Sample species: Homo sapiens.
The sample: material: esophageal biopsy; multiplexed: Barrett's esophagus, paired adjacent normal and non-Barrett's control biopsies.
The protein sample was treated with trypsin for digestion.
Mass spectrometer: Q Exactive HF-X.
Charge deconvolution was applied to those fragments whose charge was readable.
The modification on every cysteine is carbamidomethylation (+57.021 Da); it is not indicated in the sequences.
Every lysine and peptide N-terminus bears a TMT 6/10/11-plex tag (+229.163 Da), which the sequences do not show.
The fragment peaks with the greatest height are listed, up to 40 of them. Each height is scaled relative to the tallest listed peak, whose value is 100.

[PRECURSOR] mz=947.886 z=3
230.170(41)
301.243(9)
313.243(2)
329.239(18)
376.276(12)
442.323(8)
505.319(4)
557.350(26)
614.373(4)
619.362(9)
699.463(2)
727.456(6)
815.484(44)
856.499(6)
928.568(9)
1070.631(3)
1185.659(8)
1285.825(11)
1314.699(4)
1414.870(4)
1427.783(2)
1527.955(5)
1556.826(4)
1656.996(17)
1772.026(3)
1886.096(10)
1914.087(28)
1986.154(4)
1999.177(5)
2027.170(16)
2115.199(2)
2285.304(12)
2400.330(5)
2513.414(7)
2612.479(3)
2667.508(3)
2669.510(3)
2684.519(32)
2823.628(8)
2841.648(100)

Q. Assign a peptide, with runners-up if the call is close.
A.
* VIDGLETLDELEKLPVNEK | 0.99

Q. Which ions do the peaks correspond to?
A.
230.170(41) [whole tag]
301.243(9) [a1]
313.243(2) [none]
329.239(18) [b1]
376.276(12) [y1]
442.323(8) [b2]
505.319(4) [y2]
557.350(26) [b3]
614.373(4) [b4]
619.362(9) [y3]
699.463(2) [a5]
727.456(6) [b5]
815.484(44) [y5]
856.499(6) [b6]
928.568(9) [y6]
1070.631(3) [b8]
1185.659(8) [b9]
1285.825(11) [y7]
1314.699(4) [b10]
1414.870(4) [y8]
1427.783(2) [b11]
1527.955(5) [y9]
1556.826(4) [b12]
1656.996(17) [y10]
1772.026(3) [y11]
1886.096(10) [a13]
1914.087(28) [b13]
1986.154(4) [y13]
1999.177(5) [a14]
2027.170(16) [b14]
2115.199(2) [y14]
2285.304(12) [y16]
2400.330(5) [y17]
2513.414(7) [y18]
2612.479(3) [none]
2667.508(3) [none]
2669.510(3) [none]
2684.519(32) [none]
2823.628(8) [none]
2841.648(100) [prec]

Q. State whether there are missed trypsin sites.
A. 1: after K13.

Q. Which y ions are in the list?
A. y1, y2, y3, y5, y6, y7, y8, y9, y10, y11, y13, y14, y16, y17 and y18.